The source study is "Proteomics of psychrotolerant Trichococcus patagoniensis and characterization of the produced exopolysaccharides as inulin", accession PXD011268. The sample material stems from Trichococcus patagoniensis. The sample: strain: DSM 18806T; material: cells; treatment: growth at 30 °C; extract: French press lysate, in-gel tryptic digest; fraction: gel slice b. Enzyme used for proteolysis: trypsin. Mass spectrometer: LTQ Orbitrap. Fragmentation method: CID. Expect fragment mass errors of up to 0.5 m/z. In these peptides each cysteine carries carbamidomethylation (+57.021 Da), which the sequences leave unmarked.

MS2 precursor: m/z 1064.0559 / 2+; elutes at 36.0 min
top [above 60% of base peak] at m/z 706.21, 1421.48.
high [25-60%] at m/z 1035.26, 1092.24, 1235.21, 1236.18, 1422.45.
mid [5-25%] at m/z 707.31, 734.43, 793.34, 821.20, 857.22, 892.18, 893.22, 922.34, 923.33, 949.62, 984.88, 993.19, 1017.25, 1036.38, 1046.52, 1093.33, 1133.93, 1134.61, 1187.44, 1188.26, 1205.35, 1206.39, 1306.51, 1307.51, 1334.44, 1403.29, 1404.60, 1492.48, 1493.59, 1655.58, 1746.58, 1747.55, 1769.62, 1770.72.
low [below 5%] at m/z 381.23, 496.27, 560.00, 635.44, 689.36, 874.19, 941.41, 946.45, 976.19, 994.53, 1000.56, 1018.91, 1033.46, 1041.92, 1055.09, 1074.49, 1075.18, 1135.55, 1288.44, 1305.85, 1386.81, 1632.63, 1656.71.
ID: SAAKNYASVTVLTDPIDYAK - 0.99
Elemental formula: C95H151N23O32
Monoisotopic mass: 2126.0895 Da
Mass error: +3.6 ppm
Intensity explained: 80%
Bond coverage: 14 of 19
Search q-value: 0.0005
From protein: Bifunctional purine biosynthesis protein PurH (purH, A0A2T5III6)
Residues: 132-151
Taxon: Trichococcus patagoniensis
Order not shown by the fragments: S1-A2, P15-D17, Y18-K20
Explained peaks: y_6 = 706.21 | y_7 = 821.20 | y_8 = 922.34 | y_9 = 1035.26 | y_11 = 1235.21 | y_12 = 1334.44 | y_13 = 1421.48 | y_14 = 1492.48 | y_15 = 1655.58 | y_16 = 1769.62 | y_17++ = 949.62 | y_18++ = 984.88 | b_9 = 892.18 | b_10 = 993.19 | b_11 = 1092.24 | b_12 = 1205.35 | b_13 = 1306.51 | b_17 = 1746.58 | y_9-H2O = 1017.25 | b_9-H2O = 874.19 | b_10-NH3 = 976.19 | b_11-NH3 = 1075.18 | b_12-H2O = 1187.44 | b_12-NH3 = 1188.26 | b_13-H2O = 1288.44 | y_6 isotope = 707.31 | b_9 isotope = 893.22 | y_8 isotope = 923.33 | y_9 isotope = 1036.38 | b_11 isotope = 1093.33 | b_12 isotope = 1206.39 | b_13 isotope = 1307.51 | y_13 isotope = 1422.45 | y_14 isotope = 1493.59 | y_15 isotope = 1656.71 | b_17 isotope = 1747.55 | y_16 isotope = 1770.72